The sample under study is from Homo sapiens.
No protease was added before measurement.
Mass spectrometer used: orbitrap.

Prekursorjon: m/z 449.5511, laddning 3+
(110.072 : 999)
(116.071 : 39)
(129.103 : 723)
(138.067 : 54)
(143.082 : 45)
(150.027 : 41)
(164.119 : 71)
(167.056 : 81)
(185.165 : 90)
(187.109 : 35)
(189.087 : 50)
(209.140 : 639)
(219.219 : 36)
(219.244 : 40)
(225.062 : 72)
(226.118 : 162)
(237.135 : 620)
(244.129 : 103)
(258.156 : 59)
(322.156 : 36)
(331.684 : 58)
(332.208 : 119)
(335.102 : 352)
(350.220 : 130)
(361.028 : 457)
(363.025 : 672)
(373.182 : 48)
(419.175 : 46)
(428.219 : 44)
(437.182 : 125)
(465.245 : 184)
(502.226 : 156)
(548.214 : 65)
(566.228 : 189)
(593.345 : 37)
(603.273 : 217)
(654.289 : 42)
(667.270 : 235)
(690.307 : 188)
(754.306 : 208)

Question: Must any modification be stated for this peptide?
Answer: Yes, modified as follows: oxidation on M11.

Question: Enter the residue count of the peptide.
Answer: 11 residues long.

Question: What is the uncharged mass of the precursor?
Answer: 1345.631 Da = 3 × (m/z − 1.00728).

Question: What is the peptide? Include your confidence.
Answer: HVIDKSTEDRM[Oxidation] [very high, 99%]

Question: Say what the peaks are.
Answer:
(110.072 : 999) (imm(H))
(116.071 : 39) (unknown)
(129.103 : 723) (unknown)
(138.067 : 54) (unknown)
(143.082 : 45) (unknown)
(150.027 : 41) (unknown)
(164.119 : 71) (unknown)
(167.056 : 81) (unknown)
(185.165 : 90) (unknown)
(187.109 : 35) (unknown)
(189.087 : 50) (internal ST)
(209.140 : 639) (a2)
(219.219 : 36) (unknown)
(219.244 : 40) (unknown)
(225.062 : 72) (unknown)
(226.118 : 162) (unknown)
(237.135 : 620) (b2)
(244.129 : 103) (internal DK)
(258.156 : 59) (y2-CH4SO)
(322.156 : 36) (y2)
(331.684 : 58) (b6-H2O++)
(332.208 : 119) (b3-H2O)
(335.102 : 352) (unknown)
(350.220 : 130) (b3)
(361.028 : 457) (unknown)
(363.025 : 672) (unknown)
(373.182 : 48) (y3-CH4SO)
(419.175 : 46) (y3-H2O)
(428.219 : 44) (prec-CH4SO+++)
(437.182 : 125) (y3)
(465.245 : 184) (b4)
(502.226 : 156) (y4-CH4SO)
(548.214 : 65) (y4-H2O)
(566.228 : 189) (y4)
(593.345 : 37) (b5)
(603.273 : 217) (y5-CH4SO)
(654.289 : 42) (unknown)
(667.270 : 235) (y5)
(690.307 : 188) (y6-CH4SO)
(754.306 : 208) (y6)

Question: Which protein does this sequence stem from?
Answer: ER degradation-enhancing alpha-mannosidase-like protein 1 (EDEM1, Q92611), residues 536 to 546.

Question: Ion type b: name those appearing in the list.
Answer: b2, b3, b4 and b5.

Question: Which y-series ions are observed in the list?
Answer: y2, y3, y4, y5 and y6.